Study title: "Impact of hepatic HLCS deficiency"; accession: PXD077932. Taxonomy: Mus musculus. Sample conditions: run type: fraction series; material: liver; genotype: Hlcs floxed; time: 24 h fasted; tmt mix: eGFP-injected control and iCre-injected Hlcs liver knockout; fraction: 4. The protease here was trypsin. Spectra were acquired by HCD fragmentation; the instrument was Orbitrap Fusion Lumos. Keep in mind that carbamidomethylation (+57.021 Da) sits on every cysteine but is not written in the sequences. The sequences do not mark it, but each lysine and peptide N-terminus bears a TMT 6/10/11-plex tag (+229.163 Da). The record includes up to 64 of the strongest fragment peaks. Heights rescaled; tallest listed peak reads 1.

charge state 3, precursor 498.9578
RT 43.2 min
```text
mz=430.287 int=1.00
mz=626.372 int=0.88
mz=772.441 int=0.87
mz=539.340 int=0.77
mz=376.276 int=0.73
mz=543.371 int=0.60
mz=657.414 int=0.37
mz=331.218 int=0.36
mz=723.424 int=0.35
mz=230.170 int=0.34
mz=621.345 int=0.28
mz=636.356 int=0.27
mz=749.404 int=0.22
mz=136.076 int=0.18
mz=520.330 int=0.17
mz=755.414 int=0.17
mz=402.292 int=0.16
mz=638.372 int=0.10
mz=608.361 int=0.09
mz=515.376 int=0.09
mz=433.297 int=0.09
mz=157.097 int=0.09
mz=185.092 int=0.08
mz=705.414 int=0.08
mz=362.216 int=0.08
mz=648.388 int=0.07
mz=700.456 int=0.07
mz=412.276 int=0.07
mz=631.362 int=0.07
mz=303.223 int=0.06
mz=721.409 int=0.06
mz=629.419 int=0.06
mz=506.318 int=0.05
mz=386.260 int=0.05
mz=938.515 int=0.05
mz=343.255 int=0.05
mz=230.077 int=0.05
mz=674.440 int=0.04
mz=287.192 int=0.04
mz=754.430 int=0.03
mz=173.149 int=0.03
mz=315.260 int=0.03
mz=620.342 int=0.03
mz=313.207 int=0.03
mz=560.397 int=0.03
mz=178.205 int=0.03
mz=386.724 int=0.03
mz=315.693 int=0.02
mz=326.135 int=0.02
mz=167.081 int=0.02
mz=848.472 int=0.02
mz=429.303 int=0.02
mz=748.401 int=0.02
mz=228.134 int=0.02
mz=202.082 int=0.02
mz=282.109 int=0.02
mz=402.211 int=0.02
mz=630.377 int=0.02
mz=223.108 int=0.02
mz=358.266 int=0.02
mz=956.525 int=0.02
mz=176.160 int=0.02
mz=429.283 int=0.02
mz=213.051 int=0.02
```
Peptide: TVINDPSYK - 0.99
Modified residues: only the fixed ones; Formula: C62[13C]8H113N13[15N]2O20; Monoisotopic mass: 1493.8495 Da; Mass error: +1.4 ppm; Bonds covered: 8 of 8; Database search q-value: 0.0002; Protein: UDP-glucuronosyltransferase (Ugt2b1, Q8R084)
Explained peaks:
ion	m/z
Y immonium	136.076
internal PS-CO	157.097
internal PS-H2O	167.081
internal PS	185.092
internal ND-CO	202.082
internal IN	228.134
internal ND	230.077
whole tag	230.170
a1+	303.223
b1+	331.218
y1-H2O+	358.266
y4++	362.216
y1+	376.276
a2+	402.292
b2-H2O+	412.276
b2+	430.287
a3+	515.376
y2+	539.340
b3+	543.371
y3-H2O+	608.361
y3+	626.372
a4+	629.419
b4+	657.414
y4-H2O+	705.414
y4+	723.424
b5-H2O+	754.430
b5-NH3+	755.414
b5+	772.441
b7-H2O+	938.515
b7+	956.525
Probably co-isolated: IYDQVQSGK (3+), giving y2+ 433.297, b2+ 506.318, y3+ 520.330, b3+ 621.345, y4+ 648.388, b4+ 749.404, b5+ 848.472